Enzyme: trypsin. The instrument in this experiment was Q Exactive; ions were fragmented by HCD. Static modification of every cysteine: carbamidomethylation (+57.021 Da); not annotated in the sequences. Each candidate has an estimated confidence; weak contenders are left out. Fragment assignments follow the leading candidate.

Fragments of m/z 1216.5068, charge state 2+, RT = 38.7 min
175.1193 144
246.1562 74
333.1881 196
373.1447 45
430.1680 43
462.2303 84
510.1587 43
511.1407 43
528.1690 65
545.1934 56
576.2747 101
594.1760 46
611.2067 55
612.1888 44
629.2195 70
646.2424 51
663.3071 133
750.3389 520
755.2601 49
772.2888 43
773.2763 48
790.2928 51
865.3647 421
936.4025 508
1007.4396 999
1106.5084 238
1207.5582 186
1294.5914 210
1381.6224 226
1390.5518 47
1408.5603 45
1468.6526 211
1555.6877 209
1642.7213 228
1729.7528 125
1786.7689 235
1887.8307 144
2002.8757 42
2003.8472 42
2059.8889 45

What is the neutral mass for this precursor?
Neutral mass: 2430.999 Da; formula: (m/z − 1.00728) × 2.

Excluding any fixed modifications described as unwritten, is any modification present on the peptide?
None to report.

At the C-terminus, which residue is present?
Arginine, written R.

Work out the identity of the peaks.
175.1193 y1 | 246.1562 y2 | 333.1881 y3 | 373.1447 b4 | 430.1680 b5 | 462.2303 y4 | 528.1690 b6-17 | 545.1934 b6 | 576.2747 y5 | 629.2195 b7-17 | 646.2424 b7 | 663.3071 y6 | 750.3389 y7 | 772.2888 b9-18 | 773.2763 b9-17 | 790.2928 b9 | 865.3647 y8 | 936.4025 y9 | 1007.4396 y10 | 1106.5084 y11 | 1207.5582 y12 | 1294.5914 y13 | 1381.6224 y14 | 1408.5603 b16-17 | 1468.6526 y15 | 1555.6877 y16 | 1642.7213 y17 | 1729.7528 y18 | 1786.7689 y19 | 1887.8307 y20

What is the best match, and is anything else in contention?
GSNNGDTGSSSSSSTVAADSSNESAR
Probability correct: 99%

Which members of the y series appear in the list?
y1, y2, y3, y4, y5, y6, y7, y8, y9, y10, y11, y12, y13, y14, y15, y16, y17, y18, y19 and y20.

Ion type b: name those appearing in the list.
b4, b5, b6, b7 and b9.

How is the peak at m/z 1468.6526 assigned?
The signal at m/z 1468.6526 corresponds to y15, namely the last 15 residues (SSSTVAADSSNESAR), charge 1+.